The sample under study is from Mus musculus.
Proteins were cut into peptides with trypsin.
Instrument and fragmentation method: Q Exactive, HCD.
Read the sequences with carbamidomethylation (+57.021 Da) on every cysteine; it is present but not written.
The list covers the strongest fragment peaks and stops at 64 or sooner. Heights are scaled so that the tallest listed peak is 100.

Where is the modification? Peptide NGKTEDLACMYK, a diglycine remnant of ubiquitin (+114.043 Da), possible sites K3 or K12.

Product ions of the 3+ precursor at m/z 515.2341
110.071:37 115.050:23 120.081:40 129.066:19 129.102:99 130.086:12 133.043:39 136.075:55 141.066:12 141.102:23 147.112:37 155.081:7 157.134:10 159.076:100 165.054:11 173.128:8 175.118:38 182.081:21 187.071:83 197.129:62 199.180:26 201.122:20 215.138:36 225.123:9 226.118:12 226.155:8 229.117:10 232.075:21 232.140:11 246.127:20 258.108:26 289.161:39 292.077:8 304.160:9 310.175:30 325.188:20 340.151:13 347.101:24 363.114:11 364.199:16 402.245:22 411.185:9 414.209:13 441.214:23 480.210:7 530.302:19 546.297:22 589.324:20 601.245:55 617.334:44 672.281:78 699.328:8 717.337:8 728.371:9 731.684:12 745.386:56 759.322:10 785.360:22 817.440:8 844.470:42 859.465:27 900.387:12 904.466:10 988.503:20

With the modification on K3 there is a fit to y1 at 147.112, y4 at 601.245 and y5 at 672.281; with it on K12 there is not. The site turns out to be K3: NGK(gg)TEDLACMYK.

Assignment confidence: very strong, 99%
Matched peaks: 129.102 (y1-H2O) | 672.281 (y5) | 136.075 (Y immonium) | 601.245 (y4) | 133.043 (C(cam) immonium) | 147.112 (y1) | 310.175 (y2) | 441.214 (y3) | 785.360 (y6) | 414.209 (b3) | 130.086 (y1-NH3) | 900.387 (y7) | 363.114 (ACM internal) | 759.322 (b6)